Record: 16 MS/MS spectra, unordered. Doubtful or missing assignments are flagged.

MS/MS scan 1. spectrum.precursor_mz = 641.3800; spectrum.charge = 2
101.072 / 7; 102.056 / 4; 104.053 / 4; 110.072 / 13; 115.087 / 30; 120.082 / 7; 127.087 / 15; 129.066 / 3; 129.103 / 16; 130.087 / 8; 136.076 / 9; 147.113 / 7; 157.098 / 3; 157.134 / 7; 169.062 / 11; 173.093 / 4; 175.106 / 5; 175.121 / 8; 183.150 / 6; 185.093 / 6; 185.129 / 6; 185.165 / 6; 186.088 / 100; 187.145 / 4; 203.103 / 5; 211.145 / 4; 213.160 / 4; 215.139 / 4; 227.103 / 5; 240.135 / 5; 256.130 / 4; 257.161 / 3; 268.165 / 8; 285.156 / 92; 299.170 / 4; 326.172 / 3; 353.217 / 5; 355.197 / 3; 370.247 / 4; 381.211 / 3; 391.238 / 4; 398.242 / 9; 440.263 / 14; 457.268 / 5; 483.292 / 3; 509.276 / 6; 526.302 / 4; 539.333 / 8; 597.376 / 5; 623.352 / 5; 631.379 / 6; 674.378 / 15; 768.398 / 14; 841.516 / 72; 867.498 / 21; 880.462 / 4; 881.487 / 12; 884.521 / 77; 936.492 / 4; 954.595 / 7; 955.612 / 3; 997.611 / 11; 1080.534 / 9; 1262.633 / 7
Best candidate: GQVLPIGGLK[Carbamyl]EK
Match confidence: 0.40
Ion assignments: imm(Q) = 101.072, imm(E) = 102.056, y1-H2O+ = 129.103, y1-NH3+ = 130.087, y1+ = 147.113, b2-NH3+ = 169.062, int(LP-CO) = 183.150, int(VL-CO) = 185.165, b2+ = 186.088, int(LP) = 211.145, int(VL) = 213.160, a3+ = 257.161, int(PIG) = 268.165, b3+ = 285.156, a4+ = 370.247, b4-NH3+ = 381.211, b4+ = 398.242, y6+ = 674.378, y8-NH3+ = 867.498, y8+ = 884.521, y9+ = 997.611

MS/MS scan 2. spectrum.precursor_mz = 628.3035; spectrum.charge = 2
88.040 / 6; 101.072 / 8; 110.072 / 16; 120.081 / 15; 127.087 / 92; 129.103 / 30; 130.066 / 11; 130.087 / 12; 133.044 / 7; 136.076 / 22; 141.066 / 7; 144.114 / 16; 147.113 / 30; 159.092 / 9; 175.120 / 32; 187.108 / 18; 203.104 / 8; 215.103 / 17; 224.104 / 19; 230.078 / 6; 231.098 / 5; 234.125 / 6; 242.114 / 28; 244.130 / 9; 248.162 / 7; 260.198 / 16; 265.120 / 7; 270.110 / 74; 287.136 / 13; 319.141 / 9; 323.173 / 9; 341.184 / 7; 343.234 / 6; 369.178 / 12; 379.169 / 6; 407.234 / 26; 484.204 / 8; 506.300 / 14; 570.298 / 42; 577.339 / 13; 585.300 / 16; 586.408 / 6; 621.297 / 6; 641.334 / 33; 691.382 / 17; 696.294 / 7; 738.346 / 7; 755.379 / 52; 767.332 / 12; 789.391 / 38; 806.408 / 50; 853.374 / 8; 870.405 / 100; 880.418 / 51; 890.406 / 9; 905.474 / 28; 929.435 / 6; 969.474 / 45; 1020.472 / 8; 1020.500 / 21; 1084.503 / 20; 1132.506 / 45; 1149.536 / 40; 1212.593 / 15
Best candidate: K[Carbamyl]DVDNAYM[Oxidation]IK
Match confidence: 0.80
Alternatives: [Carbamyl]-KDVDNAYM[Oxidation]IK, 0.10
Ion assignments, assuming the first: imm(D) = 88.040, y1-H2O+ = 129.103, y1-NH3+ = 130.087, imm(Y) = 136.076, a1+ = 144.114, y1+ = 147.113, int(DV-CO) = 187.108, int(DV) = 215.103, int(DN) = 230.078, y2+ = 260.198, b2-NH3+ = 270.110, b2+ = 287.136, y3-CH4SO+ = 343.234, b3-NH3+ = 369.178, y3+ = 407.234, b4-NH3+ = 484.204, y4-CH4SO+ = 506.300, y4+ = 570.298, y5-CH4SO+ = 577.339, y5+ = 641.334, y6-CH4SO+ = 691.382, y6-NH3+ = 738.346, y6+ = 755.379, y7-CH4SO+ = 806.408, y7-NH3+ = 853.374, y7+ = 870.405, y8-CH4SO+ = 905.474, y8+ = 969.474, y9-CH4SO+ = 1020.500, y9+ = 1084.503

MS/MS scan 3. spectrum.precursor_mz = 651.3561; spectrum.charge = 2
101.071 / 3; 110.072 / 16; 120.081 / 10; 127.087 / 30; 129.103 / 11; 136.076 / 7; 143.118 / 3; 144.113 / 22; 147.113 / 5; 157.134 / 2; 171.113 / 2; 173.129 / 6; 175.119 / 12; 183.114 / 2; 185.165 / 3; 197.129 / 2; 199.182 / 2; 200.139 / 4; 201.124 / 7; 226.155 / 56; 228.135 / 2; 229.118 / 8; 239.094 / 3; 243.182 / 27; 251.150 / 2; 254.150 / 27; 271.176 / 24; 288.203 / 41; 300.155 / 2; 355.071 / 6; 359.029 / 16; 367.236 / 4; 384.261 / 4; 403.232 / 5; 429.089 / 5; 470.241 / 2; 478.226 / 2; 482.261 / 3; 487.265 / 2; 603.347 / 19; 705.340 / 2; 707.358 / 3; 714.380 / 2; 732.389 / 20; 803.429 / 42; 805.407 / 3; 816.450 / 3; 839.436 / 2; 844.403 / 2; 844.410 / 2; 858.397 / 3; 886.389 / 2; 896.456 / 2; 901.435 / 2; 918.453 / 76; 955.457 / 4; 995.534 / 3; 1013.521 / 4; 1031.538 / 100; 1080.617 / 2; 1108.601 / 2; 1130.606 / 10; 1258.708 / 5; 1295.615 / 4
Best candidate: K[Carbamyl]VIDAESLDLR
Match confidence: 0.90
Ion assignments: a1+ = 144.113, int(SL-CO) = 173.129, y1+ = 175.119, int(SL-H2O) = 183.114, int(SL) = 201.124, int(ID) = 229.118, a2+ = 243.182, b2-NH3+ = 254.150, b2+ = 271.176, y2+ = 288.203, int(IDA) = 300.155, b3-NH3+ = 367.236, b3+ = 384.261, y3+ = 403.232, b4-NH3+ = 482.261, y5+ = 603.347, y6-H2O+ = 714.380, y6+ = 732.389, y7+ = 803.429, y8-NH3+ = 901.435, y8+ = 918.453, y9-H2O+ = 1013.521, y9+ = 1031.538, y10+ = 1130.606

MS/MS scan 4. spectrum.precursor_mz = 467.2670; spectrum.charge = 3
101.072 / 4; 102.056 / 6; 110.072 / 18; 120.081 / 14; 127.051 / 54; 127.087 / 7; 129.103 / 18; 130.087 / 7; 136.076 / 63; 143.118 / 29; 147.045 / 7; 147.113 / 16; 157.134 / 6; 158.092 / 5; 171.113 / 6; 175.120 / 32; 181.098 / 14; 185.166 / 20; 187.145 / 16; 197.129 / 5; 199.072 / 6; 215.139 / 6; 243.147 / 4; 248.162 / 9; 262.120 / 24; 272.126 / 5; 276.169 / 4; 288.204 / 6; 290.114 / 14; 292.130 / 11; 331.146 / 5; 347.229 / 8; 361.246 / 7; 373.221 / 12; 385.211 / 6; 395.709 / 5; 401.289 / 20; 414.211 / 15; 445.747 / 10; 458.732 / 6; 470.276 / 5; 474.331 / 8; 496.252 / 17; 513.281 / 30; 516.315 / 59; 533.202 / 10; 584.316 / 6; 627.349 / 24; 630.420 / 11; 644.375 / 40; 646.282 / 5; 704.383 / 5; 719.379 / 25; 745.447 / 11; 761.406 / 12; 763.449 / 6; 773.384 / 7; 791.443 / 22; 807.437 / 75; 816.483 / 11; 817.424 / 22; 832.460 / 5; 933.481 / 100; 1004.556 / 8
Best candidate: K[Carbamyl]AGNVAADGVIITK
Match confidence: 0.85
Ion assignments: y1-H2O+ = 129.103, y1-NH3+ = 130.087, y1+ = 147.113, b2+ = 243.147, y2+ = 248.162, y3+ = 361.246, b4+ = 414.211, y4+ = 474.331, b5-NH3+ = 496.252, b5+ = 513.281, b6+ = 584.316, b13++ = 627.349, y6+ = 630.420, y7+ = 745.447, y8+ = 816.483

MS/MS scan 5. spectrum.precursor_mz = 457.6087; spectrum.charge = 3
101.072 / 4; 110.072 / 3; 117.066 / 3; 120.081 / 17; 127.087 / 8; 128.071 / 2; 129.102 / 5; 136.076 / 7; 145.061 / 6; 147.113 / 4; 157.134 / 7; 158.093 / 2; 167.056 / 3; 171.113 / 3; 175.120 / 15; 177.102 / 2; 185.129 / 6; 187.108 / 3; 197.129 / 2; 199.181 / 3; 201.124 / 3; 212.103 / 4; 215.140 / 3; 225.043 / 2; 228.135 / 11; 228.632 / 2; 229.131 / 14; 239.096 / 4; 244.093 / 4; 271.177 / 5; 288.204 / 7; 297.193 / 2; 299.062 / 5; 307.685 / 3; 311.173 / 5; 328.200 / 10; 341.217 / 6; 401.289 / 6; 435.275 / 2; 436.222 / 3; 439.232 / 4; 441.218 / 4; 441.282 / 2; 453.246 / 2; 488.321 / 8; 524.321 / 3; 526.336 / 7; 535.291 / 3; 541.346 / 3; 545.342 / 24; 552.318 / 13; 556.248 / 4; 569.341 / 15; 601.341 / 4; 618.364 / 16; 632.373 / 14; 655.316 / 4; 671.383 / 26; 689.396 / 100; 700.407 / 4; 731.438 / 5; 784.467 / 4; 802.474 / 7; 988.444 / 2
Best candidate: GK[Carbamyl]VQLLGSGSILR
Match confidence: 0.85
Alternatives: [Carbamyl]-GKVQLLGSGSILR, 0.05
Ion assignments, assuming the first: imm(Q) = 101.072, int(GS-CO) = 117.066, int(GS) = 145.061, y1-NH3+ = 158.093, int(LG) = 171.113, y1+ = 175.120, int(SI) = 201.124, b2-NH3+ = 212.103, int(VQ) = 228.135, b4++ = 228.632, b2+ = 229.131, y2-NH3+ = 271.177, y2+ = 288.204, y6-H2O++ = 307.685, b3-NH3+ = 311.173, b3+ = 328.200, int(VQL) = 341.217, y3+ = 401.289, b4-NH3+ = 439.232, y4+ = 488.321, a5+ = 541.346, y5+ = 545.342, b5-NH3+ = 552.318, b5+ = 569.341, y6+ = 632.373, y7-H2O+ = 671.383, y7+ = 689.396, y8-H2O+ = 784.467, y8+ = 802.474

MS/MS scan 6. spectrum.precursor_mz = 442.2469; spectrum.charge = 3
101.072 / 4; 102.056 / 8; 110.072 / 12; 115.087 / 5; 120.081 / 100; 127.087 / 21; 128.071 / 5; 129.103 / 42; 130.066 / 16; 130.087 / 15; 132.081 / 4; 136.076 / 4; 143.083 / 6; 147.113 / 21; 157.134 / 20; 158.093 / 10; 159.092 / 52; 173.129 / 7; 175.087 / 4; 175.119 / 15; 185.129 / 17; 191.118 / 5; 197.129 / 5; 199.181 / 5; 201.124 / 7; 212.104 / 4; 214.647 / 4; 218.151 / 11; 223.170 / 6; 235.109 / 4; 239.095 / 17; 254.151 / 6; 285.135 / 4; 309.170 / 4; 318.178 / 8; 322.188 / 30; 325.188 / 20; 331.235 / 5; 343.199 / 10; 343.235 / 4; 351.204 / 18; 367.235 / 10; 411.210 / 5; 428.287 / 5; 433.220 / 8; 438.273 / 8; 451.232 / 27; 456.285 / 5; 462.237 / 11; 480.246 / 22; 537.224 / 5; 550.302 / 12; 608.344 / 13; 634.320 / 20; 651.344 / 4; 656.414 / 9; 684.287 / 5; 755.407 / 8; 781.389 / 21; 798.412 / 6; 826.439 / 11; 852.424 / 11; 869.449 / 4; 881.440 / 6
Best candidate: LAASIAFK[Carbamyl]EGFK
Match confidence: 0.90
Ion assignments: imm(E) = 102.056, int(AA-CO) = 115.087, imm(F) = 120.081, y1-H2O+ = 129.103, y1-NH3+ = 130.087, int(AA) = 143.083, y1+ = 147.113, a2+ = 157.134, int(SI-CO) = 173.129, b2+ = 185.129, int(SI) = 201.124, b4-H2O+ = 325.188, b4+ = 343.199, y3+ = 351.204, a5+ = 428.287, b5-H2O+ = 438.273, b5+ = 456.285, y4-H2O+ = 462.237, y4+ = 480.246, y5-NH3+ = 634.320, y5+ = 651.344, y6-NH3+ = 781.389, y6+ = 798.412, y7-NH3+ = 852.424, y7+ = 869.449

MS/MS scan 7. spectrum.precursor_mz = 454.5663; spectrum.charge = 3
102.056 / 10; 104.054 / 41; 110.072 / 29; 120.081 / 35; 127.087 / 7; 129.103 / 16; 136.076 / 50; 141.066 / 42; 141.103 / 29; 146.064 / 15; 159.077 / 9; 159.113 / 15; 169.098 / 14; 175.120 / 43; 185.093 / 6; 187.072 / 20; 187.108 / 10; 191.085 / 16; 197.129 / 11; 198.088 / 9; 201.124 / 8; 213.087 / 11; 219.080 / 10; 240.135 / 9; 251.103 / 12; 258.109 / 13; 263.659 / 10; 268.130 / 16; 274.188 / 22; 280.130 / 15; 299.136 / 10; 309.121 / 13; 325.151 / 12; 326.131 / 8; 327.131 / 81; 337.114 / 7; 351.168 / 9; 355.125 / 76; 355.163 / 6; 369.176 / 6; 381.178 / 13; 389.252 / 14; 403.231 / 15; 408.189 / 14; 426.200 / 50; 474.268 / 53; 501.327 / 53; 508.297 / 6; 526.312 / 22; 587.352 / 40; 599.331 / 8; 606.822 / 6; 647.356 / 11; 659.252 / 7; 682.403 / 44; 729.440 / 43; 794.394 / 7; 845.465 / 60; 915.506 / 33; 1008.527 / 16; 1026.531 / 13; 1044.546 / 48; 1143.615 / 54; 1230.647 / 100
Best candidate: SC[Carbamidomethyl]EK[Carbamyl]AGVLAEVR
Match confidence: 0.35
Ion assignments: imm(E) = 102.056, y1+ = 175.120, y2+ = 274.188, y3+ = 403.231, y4+ = 474.268, y5+ = 587.352, b6-NH3+ = 659.252

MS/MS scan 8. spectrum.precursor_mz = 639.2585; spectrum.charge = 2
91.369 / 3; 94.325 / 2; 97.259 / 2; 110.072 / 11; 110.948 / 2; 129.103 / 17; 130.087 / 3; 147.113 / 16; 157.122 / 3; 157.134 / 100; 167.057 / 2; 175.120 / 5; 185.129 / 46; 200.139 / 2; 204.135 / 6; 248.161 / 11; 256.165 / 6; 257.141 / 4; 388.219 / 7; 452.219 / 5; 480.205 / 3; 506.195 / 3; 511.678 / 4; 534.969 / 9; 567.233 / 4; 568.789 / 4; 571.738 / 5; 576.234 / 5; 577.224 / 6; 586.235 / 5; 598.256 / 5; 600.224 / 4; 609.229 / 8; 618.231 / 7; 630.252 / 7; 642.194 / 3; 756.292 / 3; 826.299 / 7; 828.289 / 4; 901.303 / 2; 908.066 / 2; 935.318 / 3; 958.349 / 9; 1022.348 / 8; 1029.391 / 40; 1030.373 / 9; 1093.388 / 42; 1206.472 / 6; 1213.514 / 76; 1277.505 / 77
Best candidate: AIASDC[Carbamidomethyl]ADGM[Oxidation]TK, carrying a sodium ion in place of a proton (+21.982 Da) at an undetermined site
Match confidence: 0.90
Ion assignments: y1-H2O+ = 129.103, y1-NH3+ = 130.087, y1+ = 147.113, a2+ = 157.134, b2+ = 185.129, y2+ = 248.161, b3+ = 256.165, y4-CH4SO+ = 388.219, y4+ = 452.219, b5+ = 480.205, y9++ = 511.678, precursor-H2O++ = 630.252, b8+ = 826.299, y8+ = 935.318, y9-CH4SO+ = 958.349, y9+ = 1022.348, y10-CH4SO+ = 1029.391, y10+ = 1093.388, y11+ = 1206.472, precursor+ = 1277.505

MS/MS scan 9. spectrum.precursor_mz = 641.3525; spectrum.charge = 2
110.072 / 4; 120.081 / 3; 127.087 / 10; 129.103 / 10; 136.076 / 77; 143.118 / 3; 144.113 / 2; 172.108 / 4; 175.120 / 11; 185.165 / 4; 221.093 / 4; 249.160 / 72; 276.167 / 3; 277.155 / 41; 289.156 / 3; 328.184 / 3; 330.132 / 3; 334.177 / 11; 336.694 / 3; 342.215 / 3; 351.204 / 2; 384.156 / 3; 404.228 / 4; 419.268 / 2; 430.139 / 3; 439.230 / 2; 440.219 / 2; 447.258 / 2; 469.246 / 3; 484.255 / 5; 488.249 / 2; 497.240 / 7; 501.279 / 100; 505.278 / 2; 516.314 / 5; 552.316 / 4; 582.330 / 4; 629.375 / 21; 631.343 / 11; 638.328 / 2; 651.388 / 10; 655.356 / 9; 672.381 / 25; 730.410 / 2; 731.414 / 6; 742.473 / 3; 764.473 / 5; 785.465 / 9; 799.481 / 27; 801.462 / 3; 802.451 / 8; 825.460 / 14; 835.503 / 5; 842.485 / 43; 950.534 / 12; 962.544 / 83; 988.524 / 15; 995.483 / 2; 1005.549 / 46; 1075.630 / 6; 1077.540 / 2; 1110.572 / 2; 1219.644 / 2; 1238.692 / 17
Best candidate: YLYGIK[Carbamyl]PGATR
Match confidence: 0.90
Ion assignments: imm(Y) = 136.076, y1+ = 175.120, int(YG) = 221.093, a2+ = 249.160, y2+ = 276.167, b2+ = 277.155, y6-NH3++ = 328.184, int(LYG) = 334.177, y6++ = 336.694, int(GIK[Carbamyl]) = 342.215, y4+ = 404.228, b3+ = 440.219, int(LYGI) = 447.258, a4+ = 469.246, y5-NH3+ = 484.255, b4+ = 497.240, y5+ = 501.279, int(YGIK[Carbamyl]) = 505.278, y6-NH3+ = 655.356, y6+ = 672.381, y7+ = 785.465, y8-NH3+ = 825.460, y8+ = 842.485, b9-H2O+ = 988.524, y9+ = 1005.549

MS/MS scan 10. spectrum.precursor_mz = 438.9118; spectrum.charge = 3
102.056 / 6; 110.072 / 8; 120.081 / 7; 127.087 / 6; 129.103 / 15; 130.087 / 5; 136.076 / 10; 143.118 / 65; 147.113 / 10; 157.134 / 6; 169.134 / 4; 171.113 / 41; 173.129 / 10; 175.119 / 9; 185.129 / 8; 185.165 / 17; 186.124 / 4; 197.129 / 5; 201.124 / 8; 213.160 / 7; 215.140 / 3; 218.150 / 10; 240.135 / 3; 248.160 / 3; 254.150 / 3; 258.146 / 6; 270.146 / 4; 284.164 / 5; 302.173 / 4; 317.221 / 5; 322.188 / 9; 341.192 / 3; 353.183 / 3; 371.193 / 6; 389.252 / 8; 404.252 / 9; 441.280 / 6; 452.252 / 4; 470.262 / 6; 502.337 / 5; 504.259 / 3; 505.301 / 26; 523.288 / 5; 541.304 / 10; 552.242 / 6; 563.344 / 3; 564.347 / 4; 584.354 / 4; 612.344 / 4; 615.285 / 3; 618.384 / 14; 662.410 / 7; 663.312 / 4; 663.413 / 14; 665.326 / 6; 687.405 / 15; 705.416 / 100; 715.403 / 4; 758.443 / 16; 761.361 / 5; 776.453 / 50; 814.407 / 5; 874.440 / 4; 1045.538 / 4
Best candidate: VK[Carbamyl]GILEQYGHK
Match confidence: 0.25
Alternatives: [Carbamyl]-VKGILEQYGHK, 0.15
Ion assignments, assuming the first: imm(E) = 102.056, imm(H) = 110.072, b2-H2O++ = 127.087, y1-H2O+ = 129.103, y1-NH3+ = 130.087, imm(Y) = 136.076, y1+ = 147.113, b2-NH3+ = 254.150, y3+ = 341.192, b4+ = 441.280, y4+ = 504.259, y5-NH3+ = 615.285, y6+ = 761.361, y7+ = 874.440

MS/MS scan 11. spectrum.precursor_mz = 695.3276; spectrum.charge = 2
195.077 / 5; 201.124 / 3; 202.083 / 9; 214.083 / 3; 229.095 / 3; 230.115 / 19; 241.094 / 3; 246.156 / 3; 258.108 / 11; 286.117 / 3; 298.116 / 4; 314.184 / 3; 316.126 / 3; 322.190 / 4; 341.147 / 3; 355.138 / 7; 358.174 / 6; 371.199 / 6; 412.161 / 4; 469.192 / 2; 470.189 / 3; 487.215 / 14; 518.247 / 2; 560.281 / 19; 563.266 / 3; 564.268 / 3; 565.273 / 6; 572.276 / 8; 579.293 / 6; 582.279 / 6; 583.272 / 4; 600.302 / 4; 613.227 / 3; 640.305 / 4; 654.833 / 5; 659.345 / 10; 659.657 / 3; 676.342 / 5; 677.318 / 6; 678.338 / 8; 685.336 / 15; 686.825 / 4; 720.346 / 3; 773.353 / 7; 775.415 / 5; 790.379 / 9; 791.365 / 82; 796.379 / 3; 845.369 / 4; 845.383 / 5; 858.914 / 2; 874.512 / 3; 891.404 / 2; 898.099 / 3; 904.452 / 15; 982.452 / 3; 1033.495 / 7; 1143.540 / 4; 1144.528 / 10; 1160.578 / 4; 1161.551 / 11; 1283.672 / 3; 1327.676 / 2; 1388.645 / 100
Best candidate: SGDSHEVLDC[Carbamidomethyl]IR picked at isotope +2
Match confidence: 0.40
Ion assignments: y4+ = 563.266, y4+ M+1 = 564.268, y4+ M+2 = 565.273, b6+ = 613.227, y5+ = 676.342, y6+ = 775.415, y7+ = 904.452

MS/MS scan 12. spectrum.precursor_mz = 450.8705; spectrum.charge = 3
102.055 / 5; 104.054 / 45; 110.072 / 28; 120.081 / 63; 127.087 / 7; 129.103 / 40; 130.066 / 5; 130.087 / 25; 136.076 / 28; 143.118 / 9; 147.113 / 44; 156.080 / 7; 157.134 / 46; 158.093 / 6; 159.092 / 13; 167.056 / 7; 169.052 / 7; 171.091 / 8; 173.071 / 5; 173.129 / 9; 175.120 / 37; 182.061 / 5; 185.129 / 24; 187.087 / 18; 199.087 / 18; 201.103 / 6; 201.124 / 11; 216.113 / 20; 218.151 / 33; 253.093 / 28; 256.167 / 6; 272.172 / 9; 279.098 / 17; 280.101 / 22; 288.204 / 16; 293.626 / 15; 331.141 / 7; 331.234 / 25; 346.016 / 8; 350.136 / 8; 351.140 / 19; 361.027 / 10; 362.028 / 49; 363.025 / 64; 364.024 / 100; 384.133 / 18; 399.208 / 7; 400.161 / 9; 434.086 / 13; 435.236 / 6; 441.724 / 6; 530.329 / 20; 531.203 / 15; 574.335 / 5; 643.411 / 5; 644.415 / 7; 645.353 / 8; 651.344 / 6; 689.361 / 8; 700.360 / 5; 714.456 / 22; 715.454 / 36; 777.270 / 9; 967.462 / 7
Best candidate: no reliable match

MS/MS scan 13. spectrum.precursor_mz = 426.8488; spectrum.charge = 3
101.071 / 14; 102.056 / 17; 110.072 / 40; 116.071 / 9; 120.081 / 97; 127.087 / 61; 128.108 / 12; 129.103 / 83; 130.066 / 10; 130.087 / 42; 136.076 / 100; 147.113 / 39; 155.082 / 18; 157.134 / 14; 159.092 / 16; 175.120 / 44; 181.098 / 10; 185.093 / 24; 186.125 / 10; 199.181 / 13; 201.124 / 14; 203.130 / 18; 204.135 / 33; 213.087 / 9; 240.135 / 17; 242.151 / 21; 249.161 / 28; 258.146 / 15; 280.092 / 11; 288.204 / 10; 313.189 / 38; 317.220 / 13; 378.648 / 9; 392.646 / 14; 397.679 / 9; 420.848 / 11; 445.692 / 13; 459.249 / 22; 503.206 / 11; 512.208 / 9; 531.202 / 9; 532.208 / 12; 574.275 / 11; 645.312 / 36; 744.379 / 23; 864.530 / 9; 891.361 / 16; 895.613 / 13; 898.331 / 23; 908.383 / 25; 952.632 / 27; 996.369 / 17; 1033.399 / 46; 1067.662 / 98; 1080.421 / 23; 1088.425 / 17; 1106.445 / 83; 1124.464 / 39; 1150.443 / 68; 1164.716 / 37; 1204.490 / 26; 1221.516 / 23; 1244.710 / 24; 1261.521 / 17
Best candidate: GPTDFVENYAK with a calcium ion in place of two protons (+37.947 Da) (unlocalised)
Match confidence: 0.90
Ion assignments: imm(F) = 120.081, a2+ = 127.087, y1-H2O+ = 129.103, y1-NH3+ = 130.087, imm(Y) = 136.076, y1+ = 147.113, b2+ = 155.082, y2-NH3+ = 201.124, precursor-H2O+++ = 420.848, y7-H2O++ = 445.692, y8-H2O++ = 503.206, y8++ = 512.208, y7-NH3+ = 891.361, b8+ = 898.331, y7+ = 908.383, y9-H2O+ = 1106.445, y9+ = 1124.464, y10-NH3+ = 1204.490, y10+ = 1221.516

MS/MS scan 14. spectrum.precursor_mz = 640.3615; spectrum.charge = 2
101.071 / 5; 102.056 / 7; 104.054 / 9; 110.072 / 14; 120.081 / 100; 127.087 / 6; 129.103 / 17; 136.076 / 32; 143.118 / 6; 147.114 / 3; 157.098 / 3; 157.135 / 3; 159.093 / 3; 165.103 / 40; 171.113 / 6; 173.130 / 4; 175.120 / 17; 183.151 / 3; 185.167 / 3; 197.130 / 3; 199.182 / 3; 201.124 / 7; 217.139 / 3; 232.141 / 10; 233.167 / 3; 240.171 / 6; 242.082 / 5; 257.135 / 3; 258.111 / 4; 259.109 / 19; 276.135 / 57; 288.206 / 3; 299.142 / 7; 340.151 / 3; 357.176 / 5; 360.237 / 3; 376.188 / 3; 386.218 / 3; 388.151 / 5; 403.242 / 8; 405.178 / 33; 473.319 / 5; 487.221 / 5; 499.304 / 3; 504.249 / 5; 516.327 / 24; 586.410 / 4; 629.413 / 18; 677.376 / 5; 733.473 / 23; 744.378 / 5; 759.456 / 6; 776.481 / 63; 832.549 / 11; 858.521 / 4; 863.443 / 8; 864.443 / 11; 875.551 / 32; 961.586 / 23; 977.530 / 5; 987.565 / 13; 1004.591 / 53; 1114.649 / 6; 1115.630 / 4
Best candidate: FQEVFILK[Carbamyl]GR
Match confidence: 0.90
Ion assignments: imm(Q) = 101.071, imm(E) = 102.056, imm(F) = 120.081, y1+ = 175.120, y2+ = 232.141, int(QE) = 258.111, b2-NH3+ = 259.109, b2+ = 276.135, int(QEV) = 357.176, int(EVF) = 376.188, y3-NH3+ = 386.218, b3-NH3+ = 388.151, y3+ = 403.242, b3+ = 405.178, b4-NH3+ = 487.221, y4-NH3+ = 499.304, b4+ = 504.249, y4+ = 516.327, y5+ = 629.413, y6-NH3+ = 759.456, y6+ = 776.481, y7-NH3+ = 858.521, y7+ = 875.551, y8-NH3+ = 987.565, y8+ = 1004.591, y9-H2O+ = 1114.649, y9-NH3+ = 1115.630

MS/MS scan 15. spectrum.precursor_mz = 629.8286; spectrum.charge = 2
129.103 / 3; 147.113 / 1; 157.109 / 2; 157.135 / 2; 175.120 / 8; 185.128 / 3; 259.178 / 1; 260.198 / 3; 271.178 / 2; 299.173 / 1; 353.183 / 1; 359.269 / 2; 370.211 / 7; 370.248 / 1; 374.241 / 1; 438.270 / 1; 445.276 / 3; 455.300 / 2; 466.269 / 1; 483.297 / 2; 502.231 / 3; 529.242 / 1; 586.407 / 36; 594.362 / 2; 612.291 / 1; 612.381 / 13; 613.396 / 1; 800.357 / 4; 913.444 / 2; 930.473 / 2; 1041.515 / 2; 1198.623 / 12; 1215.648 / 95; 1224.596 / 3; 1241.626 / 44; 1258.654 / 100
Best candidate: RENEAAELK[Carbamyl]R
Match confidence: 0.40
Ion assignments: y1-H2O+ = 157.109, y1+ = 175.120, b4+ = 529.242, b7+ = 800.357, b8+ = 913.444, precursor+ = 1258.654

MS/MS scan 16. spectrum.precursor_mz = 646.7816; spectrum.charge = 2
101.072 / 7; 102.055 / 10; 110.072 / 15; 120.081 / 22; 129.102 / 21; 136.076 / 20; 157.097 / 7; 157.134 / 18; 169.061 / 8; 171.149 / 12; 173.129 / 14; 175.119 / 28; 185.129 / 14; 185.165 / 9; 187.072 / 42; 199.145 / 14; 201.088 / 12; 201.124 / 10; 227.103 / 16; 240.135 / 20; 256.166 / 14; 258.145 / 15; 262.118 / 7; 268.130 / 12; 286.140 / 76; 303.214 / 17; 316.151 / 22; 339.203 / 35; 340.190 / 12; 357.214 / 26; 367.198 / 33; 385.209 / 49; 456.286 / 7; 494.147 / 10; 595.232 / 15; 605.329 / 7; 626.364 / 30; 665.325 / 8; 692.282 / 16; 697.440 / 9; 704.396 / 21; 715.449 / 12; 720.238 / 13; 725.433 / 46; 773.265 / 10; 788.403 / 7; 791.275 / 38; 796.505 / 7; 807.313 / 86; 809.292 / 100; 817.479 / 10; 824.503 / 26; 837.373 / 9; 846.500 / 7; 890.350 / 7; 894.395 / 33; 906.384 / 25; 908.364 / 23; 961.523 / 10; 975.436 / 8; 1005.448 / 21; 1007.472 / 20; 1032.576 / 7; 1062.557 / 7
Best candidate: EGVVVPDQEPEA with an aluminium ion in place of three protons (+23.958 Da); the site is not settled
Match confidence: 0.40
Ion assignments: imm(Q) = 101.072, a1+ = 102.055, b2-H2O+ = 169.061, b2+ = 187.072, y2-H2O+ = 201.088, int(GVV) = 256.166, a3+ = 258.145, b3-H2O+ = 268.130, b3+ = 286.140, y3+ = 316.151, a4+ = 357.214, b4-H2O+ = 367.198, b4+ = 385.209, int(PDQE[Cation:Al]) = 494.147, int(PDQE[Cation:Al]PE) = 720.238, y7-H2O+ = 791.275, y7+ = 809.292, y8-H2O+ = 890.350, y8+ = 908.364

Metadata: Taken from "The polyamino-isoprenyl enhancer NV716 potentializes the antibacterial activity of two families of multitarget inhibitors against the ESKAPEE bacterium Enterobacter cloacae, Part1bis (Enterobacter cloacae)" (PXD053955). Species: Enterobacter cloacae. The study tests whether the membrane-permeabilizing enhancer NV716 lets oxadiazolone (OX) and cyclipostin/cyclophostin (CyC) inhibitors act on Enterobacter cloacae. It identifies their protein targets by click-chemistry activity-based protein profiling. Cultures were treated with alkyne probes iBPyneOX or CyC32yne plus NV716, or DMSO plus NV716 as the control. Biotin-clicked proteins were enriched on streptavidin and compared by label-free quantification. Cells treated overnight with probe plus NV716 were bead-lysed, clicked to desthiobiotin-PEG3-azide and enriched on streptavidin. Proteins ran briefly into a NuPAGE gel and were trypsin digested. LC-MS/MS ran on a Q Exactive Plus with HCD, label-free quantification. Digestion of the proteins employed trypsin. Instrument used: Q Exactive Plus. The software merged each recognised isotope cluster into one peak at charge 1.